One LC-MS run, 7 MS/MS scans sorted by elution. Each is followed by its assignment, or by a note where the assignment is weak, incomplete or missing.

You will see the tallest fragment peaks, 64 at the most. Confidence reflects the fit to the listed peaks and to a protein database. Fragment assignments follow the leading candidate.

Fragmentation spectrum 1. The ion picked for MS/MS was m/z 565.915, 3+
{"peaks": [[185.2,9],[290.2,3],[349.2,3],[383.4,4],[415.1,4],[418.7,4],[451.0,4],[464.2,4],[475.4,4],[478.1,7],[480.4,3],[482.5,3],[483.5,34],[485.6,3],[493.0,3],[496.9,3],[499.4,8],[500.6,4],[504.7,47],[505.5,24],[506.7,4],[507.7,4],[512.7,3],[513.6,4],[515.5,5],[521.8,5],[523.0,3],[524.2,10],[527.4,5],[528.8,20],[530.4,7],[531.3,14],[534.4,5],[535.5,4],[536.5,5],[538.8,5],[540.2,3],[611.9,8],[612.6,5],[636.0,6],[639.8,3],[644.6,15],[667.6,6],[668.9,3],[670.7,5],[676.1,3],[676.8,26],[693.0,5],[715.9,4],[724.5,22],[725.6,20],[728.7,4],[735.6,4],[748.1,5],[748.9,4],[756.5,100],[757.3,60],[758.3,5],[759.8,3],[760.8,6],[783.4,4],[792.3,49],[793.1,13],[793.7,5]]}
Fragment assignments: 611.9 = y9^2; 756.5 = y11^2; 504.7 = y11^3; 792.3 = y12^2; 185.2 = b2
Matches:
  LAC(+57.02)EEEHMKM(+15.99)M(+15.99)VR (0.15)
  LAC(+57.02)EEEHM(+15.99)KM(+15.99)MVR (0.10)
  LAC(+57.02)EEEHM(+15.99)KMM(+15.99)VR (0.10)
The doubt is over which residue is modified.

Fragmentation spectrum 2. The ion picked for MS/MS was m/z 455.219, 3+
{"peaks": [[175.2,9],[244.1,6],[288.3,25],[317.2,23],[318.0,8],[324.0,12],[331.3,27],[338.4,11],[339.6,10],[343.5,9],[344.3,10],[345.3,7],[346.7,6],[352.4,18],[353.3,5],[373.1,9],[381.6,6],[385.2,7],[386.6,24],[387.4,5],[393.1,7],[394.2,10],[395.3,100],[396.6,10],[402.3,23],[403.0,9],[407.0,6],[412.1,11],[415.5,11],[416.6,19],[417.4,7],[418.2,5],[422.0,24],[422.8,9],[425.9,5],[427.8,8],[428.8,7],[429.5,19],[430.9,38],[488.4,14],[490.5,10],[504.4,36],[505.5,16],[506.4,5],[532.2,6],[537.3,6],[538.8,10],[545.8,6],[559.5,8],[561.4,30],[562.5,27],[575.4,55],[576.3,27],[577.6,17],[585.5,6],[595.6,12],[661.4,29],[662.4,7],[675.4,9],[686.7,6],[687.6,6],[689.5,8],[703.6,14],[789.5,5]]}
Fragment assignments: nothing assigned
Matches: unknown

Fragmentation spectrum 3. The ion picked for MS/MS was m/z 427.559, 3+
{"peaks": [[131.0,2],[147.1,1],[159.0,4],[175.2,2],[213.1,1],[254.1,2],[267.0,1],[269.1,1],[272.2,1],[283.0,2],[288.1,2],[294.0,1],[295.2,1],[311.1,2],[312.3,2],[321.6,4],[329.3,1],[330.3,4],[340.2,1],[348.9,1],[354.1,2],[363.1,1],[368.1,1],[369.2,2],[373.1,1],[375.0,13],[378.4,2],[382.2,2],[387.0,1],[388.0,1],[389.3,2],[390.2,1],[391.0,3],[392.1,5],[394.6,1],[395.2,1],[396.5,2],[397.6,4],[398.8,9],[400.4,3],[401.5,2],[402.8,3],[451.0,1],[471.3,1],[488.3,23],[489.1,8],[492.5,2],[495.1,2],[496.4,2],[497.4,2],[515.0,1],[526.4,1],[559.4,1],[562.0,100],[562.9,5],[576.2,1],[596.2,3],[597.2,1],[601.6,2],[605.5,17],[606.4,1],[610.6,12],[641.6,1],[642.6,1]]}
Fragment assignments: nothing assigned
Matches: none found

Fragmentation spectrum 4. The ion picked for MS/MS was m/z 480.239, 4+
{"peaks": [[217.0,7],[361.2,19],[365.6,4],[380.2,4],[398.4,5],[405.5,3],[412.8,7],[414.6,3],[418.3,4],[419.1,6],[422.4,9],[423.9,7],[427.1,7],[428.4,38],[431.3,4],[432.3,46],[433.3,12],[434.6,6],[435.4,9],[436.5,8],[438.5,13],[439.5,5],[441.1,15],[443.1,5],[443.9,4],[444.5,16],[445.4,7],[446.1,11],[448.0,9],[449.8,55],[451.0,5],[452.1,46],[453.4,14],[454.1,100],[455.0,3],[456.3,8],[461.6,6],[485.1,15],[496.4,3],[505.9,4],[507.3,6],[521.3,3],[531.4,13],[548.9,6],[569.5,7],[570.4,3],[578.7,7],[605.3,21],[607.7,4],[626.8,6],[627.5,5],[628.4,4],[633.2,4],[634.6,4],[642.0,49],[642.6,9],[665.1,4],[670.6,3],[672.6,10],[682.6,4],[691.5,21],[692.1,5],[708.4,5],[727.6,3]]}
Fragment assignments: nothing assigned
Matches: unknown

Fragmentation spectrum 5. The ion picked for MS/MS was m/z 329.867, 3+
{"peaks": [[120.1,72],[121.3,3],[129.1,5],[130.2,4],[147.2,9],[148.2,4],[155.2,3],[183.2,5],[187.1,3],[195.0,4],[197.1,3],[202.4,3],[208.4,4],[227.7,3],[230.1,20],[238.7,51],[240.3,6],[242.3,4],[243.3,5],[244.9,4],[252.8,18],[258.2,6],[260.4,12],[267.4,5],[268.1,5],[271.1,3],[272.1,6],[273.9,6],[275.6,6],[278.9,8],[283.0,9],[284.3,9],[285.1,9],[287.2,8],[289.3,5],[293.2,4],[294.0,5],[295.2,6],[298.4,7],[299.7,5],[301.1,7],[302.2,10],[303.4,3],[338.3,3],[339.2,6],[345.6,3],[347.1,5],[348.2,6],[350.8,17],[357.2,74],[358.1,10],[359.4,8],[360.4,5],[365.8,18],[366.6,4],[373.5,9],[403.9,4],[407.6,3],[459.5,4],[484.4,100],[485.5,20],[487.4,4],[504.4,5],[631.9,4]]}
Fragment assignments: nothing assigned
Matches: no reliable match

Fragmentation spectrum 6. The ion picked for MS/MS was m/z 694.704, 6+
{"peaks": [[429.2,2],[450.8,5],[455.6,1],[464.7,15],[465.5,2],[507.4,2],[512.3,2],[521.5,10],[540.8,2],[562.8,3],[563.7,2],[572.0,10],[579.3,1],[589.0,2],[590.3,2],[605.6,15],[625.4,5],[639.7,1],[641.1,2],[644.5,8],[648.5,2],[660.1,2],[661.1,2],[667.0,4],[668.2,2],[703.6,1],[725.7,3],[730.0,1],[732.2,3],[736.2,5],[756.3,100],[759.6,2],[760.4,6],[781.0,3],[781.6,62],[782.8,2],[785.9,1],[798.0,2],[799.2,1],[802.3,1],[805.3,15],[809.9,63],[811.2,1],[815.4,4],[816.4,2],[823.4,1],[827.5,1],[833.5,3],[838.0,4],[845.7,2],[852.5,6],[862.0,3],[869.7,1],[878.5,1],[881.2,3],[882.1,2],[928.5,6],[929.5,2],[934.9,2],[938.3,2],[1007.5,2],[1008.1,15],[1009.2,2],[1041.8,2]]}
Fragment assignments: nothing assigned
Matches: unknown

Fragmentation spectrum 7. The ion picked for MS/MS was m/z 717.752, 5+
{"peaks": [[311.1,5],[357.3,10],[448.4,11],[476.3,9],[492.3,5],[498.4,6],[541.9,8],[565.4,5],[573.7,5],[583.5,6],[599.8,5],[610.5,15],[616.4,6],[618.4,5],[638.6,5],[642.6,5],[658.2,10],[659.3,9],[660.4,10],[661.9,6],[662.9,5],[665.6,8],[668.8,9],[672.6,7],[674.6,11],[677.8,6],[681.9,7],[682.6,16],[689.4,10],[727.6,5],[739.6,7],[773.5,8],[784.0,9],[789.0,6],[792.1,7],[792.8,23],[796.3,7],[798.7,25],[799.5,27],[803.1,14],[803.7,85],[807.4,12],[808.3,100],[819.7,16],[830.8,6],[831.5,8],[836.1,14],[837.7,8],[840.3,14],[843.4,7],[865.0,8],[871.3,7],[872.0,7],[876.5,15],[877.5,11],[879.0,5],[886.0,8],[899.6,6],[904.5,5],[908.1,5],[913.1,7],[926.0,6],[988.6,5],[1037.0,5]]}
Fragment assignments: nothing assigned
Matches: no reliable match

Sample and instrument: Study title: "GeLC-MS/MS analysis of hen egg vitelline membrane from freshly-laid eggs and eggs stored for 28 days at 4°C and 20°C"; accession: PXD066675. organism=Gallus gallus. The study asks how the proteome of the hen egg vitelline membrane changes during 28 days of egg storage at 4 °C and at 20 °C. Membranes from freshly laid eggs and from stored eggs were pooled (six pools of four eggs per condition) and analysed by label-free GeLC-MS/MS in technical triplicate. Digestion: trypsin. Run on LTQ Orbitrap Velos. MS2 resolution: low (0.5 m/z tolerance).